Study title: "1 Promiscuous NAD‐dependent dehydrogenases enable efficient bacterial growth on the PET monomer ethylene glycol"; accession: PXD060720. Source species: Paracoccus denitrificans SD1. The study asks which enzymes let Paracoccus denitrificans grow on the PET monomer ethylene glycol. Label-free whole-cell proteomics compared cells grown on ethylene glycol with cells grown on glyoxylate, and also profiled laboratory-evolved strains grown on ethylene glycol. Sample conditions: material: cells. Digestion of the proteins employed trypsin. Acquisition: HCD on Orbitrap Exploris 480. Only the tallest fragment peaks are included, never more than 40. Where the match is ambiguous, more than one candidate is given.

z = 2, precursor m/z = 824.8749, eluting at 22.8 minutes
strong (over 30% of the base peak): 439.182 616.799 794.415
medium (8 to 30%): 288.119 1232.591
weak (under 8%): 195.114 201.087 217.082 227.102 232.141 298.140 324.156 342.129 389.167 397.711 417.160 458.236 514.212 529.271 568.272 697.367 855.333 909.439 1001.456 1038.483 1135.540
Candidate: TDAEPPEDPPAAPEGR
ID confidence: 99%
Mods: none; Molecular formula: C69H105N19O28; Mass error: -1.5 ppm; Share of listed intensity explained: 99%; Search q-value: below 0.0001; Source protein: Biopolymer transporter ExbB (Pden_1405, A1B1W2); Species: Paracoccus denitrificans
Fragment ions: 195.114 is internal-PP | 201.087 is internal-AE | 217.082 is b2 | 227.102 is internal-EP | 232.141 is y2 | 288.119 is b3 | 298.140 is internal-AEP | 324.156 is internal-EPP | 342.129 is internal-PED | 389.167 is a4 | 397.711 is y8 2+ | 417.160 is b4 | 439.182 is internal-PPED | 458.236 is y4 | 514.212 is b5 | 529.271 is y5 | 568.272 is y11 2+ | 616.799 is y12 2+ | 697.367 is y7 | 794.415 is y8 | 855.333 is b8 | 909.439 is y9 | 1038.483 is y10 | 1135.540 is y11 | 1232.591 is y12